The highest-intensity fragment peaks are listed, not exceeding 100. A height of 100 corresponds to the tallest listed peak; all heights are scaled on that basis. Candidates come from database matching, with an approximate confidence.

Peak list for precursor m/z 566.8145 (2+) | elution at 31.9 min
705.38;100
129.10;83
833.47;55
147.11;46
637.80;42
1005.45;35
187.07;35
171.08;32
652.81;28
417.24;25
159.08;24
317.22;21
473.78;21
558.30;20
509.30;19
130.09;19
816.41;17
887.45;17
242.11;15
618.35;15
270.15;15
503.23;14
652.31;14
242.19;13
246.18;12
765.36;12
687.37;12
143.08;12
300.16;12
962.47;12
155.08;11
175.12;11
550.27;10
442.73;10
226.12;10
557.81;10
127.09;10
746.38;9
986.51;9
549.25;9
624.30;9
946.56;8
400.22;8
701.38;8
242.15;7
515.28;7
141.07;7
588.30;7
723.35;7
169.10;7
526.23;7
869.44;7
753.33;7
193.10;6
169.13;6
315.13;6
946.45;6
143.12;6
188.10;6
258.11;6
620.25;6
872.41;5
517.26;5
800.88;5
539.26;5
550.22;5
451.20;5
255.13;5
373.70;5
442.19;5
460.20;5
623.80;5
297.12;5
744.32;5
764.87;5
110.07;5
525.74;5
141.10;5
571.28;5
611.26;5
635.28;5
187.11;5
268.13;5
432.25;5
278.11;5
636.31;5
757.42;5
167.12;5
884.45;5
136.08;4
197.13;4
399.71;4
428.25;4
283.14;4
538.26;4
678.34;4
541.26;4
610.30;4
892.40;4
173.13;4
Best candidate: DALKSSVDAVK
Estimated confidence: 0.99
Explained intensity: 52%; Observed mass: 1131.614 Da
Annotation: 129.10 y1-H2O, 130.09 y1-NH3, 147.11 y1, 159.08 a2, 169.10 SV-H2O internal, 187.07 b2, 187.11 SV internal, 242.19 LK internal, 246.18 y2, 300.16 b3, 317.22 y3, 417.24 y8 2+, 428.25 b4, 432.25 y4, 473.78 y9 2+, 509.30 y10 2+, 515.28 b5, 557.81 parent-H2O 2+, 558.30 parent-NH3 2+, 618.35 y6, 687.37 y7-H2O, 701.38 b7, 705.38 y7, 816.41 b8, 833.47 y8, 869.44 b9-H2O, 887.45 b9, 946.56 y9, 986.51 b10

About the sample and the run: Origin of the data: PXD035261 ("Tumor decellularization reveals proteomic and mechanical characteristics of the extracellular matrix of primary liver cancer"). Sample source (organism): Homo sapiens. Proteolytic enzyme: trypsin. Instrument and fragmentation method: Orbitrap Fusion Lumos, HCD.